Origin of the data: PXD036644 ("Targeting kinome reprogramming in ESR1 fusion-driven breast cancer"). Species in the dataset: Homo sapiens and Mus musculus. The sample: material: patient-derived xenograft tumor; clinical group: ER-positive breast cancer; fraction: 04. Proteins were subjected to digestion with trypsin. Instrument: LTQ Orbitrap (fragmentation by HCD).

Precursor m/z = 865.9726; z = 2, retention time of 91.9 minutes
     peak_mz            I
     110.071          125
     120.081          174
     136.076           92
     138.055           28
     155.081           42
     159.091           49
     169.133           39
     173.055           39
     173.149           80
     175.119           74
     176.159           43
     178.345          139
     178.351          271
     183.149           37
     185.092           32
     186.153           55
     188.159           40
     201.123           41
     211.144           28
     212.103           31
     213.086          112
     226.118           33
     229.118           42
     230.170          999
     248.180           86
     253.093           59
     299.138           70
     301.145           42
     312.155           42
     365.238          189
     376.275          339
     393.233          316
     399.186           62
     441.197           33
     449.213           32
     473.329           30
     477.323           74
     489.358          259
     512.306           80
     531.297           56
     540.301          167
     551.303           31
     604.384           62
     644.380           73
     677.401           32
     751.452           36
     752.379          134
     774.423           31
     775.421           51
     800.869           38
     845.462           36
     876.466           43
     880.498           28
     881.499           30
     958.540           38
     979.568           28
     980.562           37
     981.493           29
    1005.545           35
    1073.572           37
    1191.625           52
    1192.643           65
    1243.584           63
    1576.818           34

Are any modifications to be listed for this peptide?
Yes. On the peptide: a TMT 6/10/11-plex tag on the N-terminus and a TMT 6/10/11-plex tag on K10.

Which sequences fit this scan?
{"[TMT6plex]-YFPDVEFDIK[TMT6plex]": 0.99}

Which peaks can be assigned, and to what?
y1 at 376.275, y2 at 489.358, y3 at 604.384, y4 at 751.452, y5 at 880.498, y6 at 979.568, b1 at 393.233, b2 at 540.301, b4 at 752.379, a1 at 365.238, a2 at 512.306, internal PDV at 312.155, internal PDVE at 441.197, immonium F at 120.081, immonium Y at 136.076, tag ion at 230.170, y5 iso1 at 881.499

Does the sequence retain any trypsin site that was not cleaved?
Count: 0.